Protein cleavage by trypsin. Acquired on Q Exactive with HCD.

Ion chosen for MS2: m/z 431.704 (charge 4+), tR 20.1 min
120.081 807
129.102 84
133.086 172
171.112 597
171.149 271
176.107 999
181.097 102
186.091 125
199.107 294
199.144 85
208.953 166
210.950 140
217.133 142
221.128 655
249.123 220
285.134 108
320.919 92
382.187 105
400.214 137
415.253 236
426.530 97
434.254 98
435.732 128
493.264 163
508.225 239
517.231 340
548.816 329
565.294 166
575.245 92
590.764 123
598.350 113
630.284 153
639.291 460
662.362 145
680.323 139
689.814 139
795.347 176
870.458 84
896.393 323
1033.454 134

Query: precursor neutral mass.
Mass (neutral) 1722.787 Da, computed as (m/z − 1.00728) × 4.

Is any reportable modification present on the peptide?
No.

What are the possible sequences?
FTPTPFHTDDMMRK (0.99)

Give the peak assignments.
120.08 → Imm-F
129.10 → y1-H2O
171.11 → int TP-CO
181.10 → int TP-H2O
199.11 → int TP
221.13 → a2
249.12 → b2
285.13 → int FH
382.19 → int PFH
426.53 → y10+++
434.25 → y3
508.23 → y8-H2O++
517.23 → y8++
565.29 → y4
590.76 → y9++
630.28 → y10-H2O++
639.29 → y10++
680.32 → y5
689.81 → y11++
795.35 → y6
896.39 → y7
1033.45 → y8

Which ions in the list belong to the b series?
b2.

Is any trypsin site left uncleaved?
1 missed: after R13.

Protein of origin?
5-aminolevulinate synthase (CCNA_01417, A0A0H3C6H4), residues 373 to 386.

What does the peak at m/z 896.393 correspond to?
The signal at m/z 896.393 is annotated y7: the last 7 residues (TDDMMRK), charge 1+.